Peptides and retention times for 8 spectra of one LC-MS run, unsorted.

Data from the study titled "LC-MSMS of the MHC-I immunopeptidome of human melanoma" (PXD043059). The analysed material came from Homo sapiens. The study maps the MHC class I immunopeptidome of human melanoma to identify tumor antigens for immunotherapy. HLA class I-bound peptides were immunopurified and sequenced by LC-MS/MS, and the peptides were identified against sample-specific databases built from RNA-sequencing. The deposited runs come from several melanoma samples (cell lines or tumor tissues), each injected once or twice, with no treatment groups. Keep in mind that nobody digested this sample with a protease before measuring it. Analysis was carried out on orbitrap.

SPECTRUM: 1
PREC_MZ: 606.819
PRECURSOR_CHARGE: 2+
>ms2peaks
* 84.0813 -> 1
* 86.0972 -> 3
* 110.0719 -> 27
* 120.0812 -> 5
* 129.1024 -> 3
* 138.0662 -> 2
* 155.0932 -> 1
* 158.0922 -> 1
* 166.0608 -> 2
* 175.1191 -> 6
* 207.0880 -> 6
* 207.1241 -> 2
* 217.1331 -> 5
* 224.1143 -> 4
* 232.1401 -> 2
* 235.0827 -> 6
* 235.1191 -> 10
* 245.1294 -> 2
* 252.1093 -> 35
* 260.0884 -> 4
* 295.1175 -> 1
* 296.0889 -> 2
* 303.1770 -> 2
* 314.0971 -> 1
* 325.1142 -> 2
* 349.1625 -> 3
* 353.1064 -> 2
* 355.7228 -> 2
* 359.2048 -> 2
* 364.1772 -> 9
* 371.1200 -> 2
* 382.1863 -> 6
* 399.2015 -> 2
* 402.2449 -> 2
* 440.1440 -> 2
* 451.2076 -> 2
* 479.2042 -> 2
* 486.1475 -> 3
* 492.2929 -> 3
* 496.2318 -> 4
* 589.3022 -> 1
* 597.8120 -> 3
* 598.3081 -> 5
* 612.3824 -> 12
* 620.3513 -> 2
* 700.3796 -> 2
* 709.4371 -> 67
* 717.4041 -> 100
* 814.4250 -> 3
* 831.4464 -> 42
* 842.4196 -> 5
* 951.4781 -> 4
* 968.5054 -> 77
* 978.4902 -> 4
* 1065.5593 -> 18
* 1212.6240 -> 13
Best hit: FPHNPQFIGR, 99%
Peaks accounted for: {"immonium L/I": 86.0972, "immonium H": 110.0719, "immonium F": 120.0812, "y1-NH3": 158.0922, "y1": 175.1191, "int. PH-CO": 207.1241, "a2": 217.1331, "int. HN-CO": 224.1143, "y2": 232.1401, "int. PH": 235.1191, "b2": 245.1294, "int. HN": 252.1093, "int. PHN": 349.1625, "y6²⁺": 359.2048, "b3-H2O": 364.1772, "b3": 382.1863, "b4-NH3": 479.2042, "y4": 492.2929, "b4": 496.2318, "precursor-H2O²⁺": 597.8120, "precursor-NH3²⁺": 598.3081, "y5": 620.3513, "y6-NH3": 700.3796, "y6": 717.4041, "y7-NH3": 814.4250, "y7": 831.4464, "y8-NH3": 951.4781, "y8": 968.5054, "y9": 1065.5593, "precursor": 1212.6240}
Recorded at 50.0 min

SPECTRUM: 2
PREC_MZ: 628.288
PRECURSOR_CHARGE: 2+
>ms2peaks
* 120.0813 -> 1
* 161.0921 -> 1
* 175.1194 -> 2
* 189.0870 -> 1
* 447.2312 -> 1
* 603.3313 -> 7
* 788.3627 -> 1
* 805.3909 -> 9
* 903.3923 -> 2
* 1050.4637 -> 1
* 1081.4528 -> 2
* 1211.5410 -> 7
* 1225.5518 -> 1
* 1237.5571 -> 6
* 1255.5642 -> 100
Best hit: TSFDSDRGSQR, 99%
Peaks accounted for: {"immonium F": 120.0813, "a2": 161.0921, "y1": 175.1194, "b2": 189.0870, "y4": 447.2312, "y5": 603.3313, "y7-NH3": 788.3627, "y7": 805.3909, "y8-NH3": 903.3923, "y9-NH3": 1050.4637, "b10": 1081.4528, "precursor": 1255.5642}
Recorded at 18.9 min

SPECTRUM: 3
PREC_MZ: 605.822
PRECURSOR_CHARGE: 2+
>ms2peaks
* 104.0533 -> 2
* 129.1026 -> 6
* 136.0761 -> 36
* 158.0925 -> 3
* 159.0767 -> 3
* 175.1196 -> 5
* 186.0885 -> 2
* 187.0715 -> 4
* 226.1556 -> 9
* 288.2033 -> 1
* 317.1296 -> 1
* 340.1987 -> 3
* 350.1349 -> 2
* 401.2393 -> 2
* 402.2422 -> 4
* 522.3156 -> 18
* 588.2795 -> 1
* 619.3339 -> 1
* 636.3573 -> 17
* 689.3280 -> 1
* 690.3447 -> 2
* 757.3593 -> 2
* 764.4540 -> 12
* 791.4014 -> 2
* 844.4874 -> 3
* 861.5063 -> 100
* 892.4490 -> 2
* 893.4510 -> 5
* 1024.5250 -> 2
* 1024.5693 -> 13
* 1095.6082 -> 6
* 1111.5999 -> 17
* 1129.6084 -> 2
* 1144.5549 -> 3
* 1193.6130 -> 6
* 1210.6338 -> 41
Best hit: DAYPKNPHLR, 99%
Peaks accounted for: {"immonium Y": 136.0761, "y1-NH3": 158.0925, "a2": 159.0767, "y1": 175.1196, "b2": 187.0715, "int. PK": 226.1556, "y2": 288.2033, "int. PKN": 340.1987, "b3": 350.1349, "y4": 522.3156, "y5-NH3": 619.3339, "y5": 636.3573, "b6": 689.3280, "y6": 764.4540, "y7-NH3": 844.4874, "y7": 861.5063, "y8": 1024.5693, "y9": 1095.6082, "precursor": 1210.6338}
Recorded at 28.8 min

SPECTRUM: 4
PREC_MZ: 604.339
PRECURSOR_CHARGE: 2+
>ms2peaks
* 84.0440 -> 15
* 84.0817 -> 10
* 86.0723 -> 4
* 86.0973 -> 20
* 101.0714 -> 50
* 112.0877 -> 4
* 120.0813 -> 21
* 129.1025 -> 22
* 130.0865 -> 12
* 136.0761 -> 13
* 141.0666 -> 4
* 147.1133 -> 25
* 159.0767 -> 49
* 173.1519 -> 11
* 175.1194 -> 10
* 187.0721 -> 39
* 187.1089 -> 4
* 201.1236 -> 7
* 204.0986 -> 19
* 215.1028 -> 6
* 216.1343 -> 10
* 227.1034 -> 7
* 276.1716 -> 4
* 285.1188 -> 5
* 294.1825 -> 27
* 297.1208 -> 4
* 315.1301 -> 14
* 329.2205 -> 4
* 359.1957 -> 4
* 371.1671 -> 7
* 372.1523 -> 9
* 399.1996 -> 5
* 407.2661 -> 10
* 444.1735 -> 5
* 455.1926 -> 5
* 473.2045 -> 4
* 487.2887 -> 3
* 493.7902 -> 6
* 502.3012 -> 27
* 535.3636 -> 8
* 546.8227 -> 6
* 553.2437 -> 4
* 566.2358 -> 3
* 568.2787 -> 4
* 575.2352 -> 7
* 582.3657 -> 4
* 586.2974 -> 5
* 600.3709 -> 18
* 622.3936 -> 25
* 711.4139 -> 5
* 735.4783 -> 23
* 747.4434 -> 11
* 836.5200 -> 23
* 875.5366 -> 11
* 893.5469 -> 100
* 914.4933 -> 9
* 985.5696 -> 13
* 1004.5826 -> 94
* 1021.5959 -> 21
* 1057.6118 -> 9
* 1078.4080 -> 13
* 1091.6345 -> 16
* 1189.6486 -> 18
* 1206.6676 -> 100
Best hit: DAQGTLSKIFK, 99%
Peaks accounted for: {"immonium Q-NH3": 84.0440, "immonium K-NH3": 84.0817, "immonium L/I": 86.0973, "immonium Q": 101.0714, "immonium F": 120.0813, "y1-H2O": 129.1025, "y1-NH3": 130.0865, "y1": 147.1133, "a2": 159.0767, "b2": 187.0721, "int. LS": 201.1236, "int. SK": 216.1343, "y2-H2O": 276.1716, "y2": 294.1825, "b3-H2O": 297.1208, "b3": 315.1301, "int. LSK": 329.2205, "int. GTLS": 359.1957, "b4": 372.1523, "y3": 407.2661, "b5-H2O": 455.1926, "b5": 473.2045, "y9-H2O²⁺": 502.3012, "y4": 535.3636, "y10²⁺": 546.8227, "b6-H2O": 568.2787, "y5": 622.3936, "y6": 735.4783, "y7": 836.5200, "y8-H2O": 875.5366, "y8": 893.5469, "b9": 914.4933, "y9-NH3": 1004.5826, "y9": 1021.5959}
Recorded at 64.8 min

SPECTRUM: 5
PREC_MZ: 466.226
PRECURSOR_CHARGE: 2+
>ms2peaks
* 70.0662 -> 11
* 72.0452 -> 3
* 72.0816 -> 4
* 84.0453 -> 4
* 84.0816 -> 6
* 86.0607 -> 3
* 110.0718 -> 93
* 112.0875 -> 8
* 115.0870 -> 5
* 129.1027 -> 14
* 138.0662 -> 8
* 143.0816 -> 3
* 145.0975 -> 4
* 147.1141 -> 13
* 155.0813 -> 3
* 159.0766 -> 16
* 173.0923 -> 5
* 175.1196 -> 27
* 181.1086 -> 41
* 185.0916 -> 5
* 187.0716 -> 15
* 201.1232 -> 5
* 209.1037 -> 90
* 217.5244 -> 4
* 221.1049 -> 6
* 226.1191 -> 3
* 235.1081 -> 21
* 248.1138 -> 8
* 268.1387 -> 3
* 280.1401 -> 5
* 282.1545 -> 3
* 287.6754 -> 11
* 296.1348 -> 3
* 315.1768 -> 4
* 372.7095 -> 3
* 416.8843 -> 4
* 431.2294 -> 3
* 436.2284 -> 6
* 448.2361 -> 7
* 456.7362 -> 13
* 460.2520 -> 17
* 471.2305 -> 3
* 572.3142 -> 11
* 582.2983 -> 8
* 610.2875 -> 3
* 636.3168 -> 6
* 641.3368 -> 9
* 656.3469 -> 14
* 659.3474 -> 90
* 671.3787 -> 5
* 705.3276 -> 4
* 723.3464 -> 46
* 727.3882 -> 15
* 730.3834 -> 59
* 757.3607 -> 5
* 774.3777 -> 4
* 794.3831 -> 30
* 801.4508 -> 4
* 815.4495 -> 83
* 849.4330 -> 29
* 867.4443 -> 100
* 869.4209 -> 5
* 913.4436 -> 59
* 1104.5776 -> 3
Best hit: HASGTGVM[Oxidation]R, 99%
Peaks accounted for: {"immonium V": 72.0816, "immonium H": 110.0718, "immonium R-NH3": 112.0875, "y1": 175.1196, "a2": 181.1086, "b2": 209.1037, "a3": 268.1387, "b3": 296.1348, "y6-CH4SO": 572.3142, "a7": 582.2983, "b7": 610.2875, "y6": 636.3168, "y7-CH4SO": 659.3474, "y7-H2O": 705.3276, "y7": 723.3464, "y8-CH4SO": 730.3834, "y8": 794.3831}
Recorded at 11.7 min

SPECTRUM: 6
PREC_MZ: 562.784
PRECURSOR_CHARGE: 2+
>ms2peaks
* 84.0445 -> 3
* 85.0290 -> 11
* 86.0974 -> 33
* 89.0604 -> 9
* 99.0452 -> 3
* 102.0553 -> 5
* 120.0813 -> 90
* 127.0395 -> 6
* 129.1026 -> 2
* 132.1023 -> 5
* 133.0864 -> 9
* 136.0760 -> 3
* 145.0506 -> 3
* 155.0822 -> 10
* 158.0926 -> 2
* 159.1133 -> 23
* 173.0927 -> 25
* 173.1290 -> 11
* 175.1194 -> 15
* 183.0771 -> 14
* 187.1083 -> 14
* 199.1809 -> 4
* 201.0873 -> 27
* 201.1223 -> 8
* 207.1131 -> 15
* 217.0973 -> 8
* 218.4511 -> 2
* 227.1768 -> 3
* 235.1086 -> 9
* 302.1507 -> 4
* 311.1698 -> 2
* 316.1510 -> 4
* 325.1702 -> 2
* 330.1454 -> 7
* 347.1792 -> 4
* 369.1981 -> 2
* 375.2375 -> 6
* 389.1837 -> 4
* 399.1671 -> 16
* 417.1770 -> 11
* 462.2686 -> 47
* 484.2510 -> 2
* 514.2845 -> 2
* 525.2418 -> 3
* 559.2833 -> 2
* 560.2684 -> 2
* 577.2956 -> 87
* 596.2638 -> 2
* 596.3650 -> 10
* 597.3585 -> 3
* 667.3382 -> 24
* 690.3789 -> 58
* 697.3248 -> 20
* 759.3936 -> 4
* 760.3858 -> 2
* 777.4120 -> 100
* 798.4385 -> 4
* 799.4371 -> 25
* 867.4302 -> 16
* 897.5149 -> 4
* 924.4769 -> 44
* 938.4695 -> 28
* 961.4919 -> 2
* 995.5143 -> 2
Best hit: EAFSLDSSLR, 99%
Peaks accounted for: {"immonium E-H2O": 84.0445, "immonium L/I": 86.0974, "a1": 102.0553, "immonium F": 120.0813, "y1-NH3": 158.0926, "a2": 173.0927, "int. SL-CO": 173.1290, "y1": 175.1194, "b2-H2O": 183.0771, "b2": 201.0873, "int. SL": 201.1223, "int. FS-CO": 207.1131, "int. FS-H2O": 217.0973, "int. FS": 235.1086, "int. SLD": 316.1510, "b3-H2O": 330.1454, "y3": 375.2375, "b4-H2O": 417.1770, "y4": 462.2686, "y5-H2O": 559.2833, "y5-NH3": 560.2684, "y5": 577.2956, "y6": 690.3789, "y7-NH3": 760.3858, "y7": 777.4120, "y8": 924.4769, "y9": 995.5143}
Recorded at 64.7 min

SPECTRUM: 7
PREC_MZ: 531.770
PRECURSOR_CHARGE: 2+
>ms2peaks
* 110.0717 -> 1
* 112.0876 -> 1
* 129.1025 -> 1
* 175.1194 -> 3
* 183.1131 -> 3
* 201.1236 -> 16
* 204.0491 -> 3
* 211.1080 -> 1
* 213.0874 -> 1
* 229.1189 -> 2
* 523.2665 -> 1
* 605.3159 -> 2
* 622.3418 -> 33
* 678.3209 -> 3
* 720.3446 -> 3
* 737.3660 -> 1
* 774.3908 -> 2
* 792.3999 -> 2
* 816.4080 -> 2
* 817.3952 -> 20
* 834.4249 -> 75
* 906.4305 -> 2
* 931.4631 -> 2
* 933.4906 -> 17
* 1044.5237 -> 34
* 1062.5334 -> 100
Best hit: EVPDAYRGR, 95%; LDPDRQYR, 5%
More than one sequence is compatible with the scan.
Peaks accounted for for the first candidate: {"immonium R-NH3": 112.0876, "y1": 175.1194, "a2": 201.1236, "b2-H2O": 211.1080, "int. PD": 213.0874, "b2": 229.1189, "y5-NH3": 605.3159, "y5": 622.3418, "y6-NH3": 720.3446, "y6": 737.3660, "y7-H2O": 816.4080, "y7-NH3": 817.3952, "y7": 834.4249, "y8": 933.4906, "precursor": 1062.5334}
Recorded at 26.2 min

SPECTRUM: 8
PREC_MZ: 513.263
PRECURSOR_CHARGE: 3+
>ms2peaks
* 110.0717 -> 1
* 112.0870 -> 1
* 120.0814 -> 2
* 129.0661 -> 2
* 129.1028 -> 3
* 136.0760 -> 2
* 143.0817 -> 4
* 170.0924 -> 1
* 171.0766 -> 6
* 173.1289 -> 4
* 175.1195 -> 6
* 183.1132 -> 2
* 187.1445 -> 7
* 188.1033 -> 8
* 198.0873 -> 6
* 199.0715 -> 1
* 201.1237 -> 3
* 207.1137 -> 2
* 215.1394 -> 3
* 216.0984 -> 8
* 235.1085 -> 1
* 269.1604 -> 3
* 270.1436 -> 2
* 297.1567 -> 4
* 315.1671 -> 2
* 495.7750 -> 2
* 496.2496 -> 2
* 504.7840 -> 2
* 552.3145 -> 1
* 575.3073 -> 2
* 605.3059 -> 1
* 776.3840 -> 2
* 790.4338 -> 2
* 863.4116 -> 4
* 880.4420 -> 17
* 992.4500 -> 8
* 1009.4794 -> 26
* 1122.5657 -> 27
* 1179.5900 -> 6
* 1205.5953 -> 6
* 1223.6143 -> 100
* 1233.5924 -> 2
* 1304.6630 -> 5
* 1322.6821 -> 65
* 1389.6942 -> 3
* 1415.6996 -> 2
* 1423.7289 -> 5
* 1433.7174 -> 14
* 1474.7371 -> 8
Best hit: NTVTIESNSGGFRR, 99%
Peaks accounted for: {"immonium R-NH3": 112.0870, "immonium F": 120.0814, "int. TV-CO": 173.1289, "y1": 175.1195, "int. TV-H2O": 183.1132, "int. TI-CO": 187.1445, "a2": 188.1033, "b2-H2O": 198.0873, "b2-NH3": 199.0715, "int. TV": 201.1237, "int. TI": 215.1394, "b2": 216.0984, "b3-H2O": 297.1567, "b3": 315.1671, "y5-NH3": 575.3073, "y7-NH3": 776.3840, "y8-NH3": 863.4116, "y8": 880.4420, "y9-NH3": 992.4500, "y9": 1009.4794, "y10": 1122.5657, "y11-H2O": 1205.5953, "y11": 1223.6143, "y12-H2O": 1304.6630, "y12": 1322.6821, "y13": 1423.7289}
Recorded at 40.0 min